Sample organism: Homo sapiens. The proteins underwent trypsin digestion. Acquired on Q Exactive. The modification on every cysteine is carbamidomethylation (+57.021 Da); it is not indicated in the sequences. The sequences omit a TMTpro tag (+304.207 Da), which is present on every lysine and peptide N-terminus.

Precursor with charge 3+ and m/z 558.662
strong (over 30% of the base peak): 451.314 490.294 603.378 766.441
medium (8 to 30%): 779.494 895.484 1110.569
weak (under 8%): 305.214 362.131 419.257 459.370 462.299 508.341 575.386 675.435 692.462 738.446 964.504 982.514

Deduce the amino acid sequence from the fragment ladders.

From precursor m/z 558.662 and charge 3+, the neutral mass comes to 1672.964 Da.

b fragments, read from the N-terminus, starting with one proton (1.007):
b1 419.257: +418.250 = N with the terminal +304.21
b2 490.294: +71.037 = A
b3 603.378: +113.084 = L/I
b4 766.441: +163.063 = Y
b5 895.484: +129.043 = E
b6 982.514: +87.030 = S
b7 1110.569: +128.055 = Q
Spacing between the final b ion and MH+ minus water: 545.39 = a gap consistent with K(+304.21) + L/I

What the steps support is NALYESQ[545.39 Da]; they leave the rest open. L is written for L/I.

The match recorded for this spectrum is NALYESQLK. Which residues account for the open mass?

The gap of 545.39 is LK(tmtpro), calculated 545.386.
Calculated mass 1672.965 Da; observed 1672.964 Da.

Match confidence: 99%
What each peak is:
b3 603.38
b4 766.44
b2 490.29
b5 895.48
y4 779.49
b7 1110.57
b1 419.26
y3-NH3 675.44
y3 692.46
whole tag 305.21
a3 575.39
a2 462.30
b6-H2O 964.50
b6 982.51
a4 738.45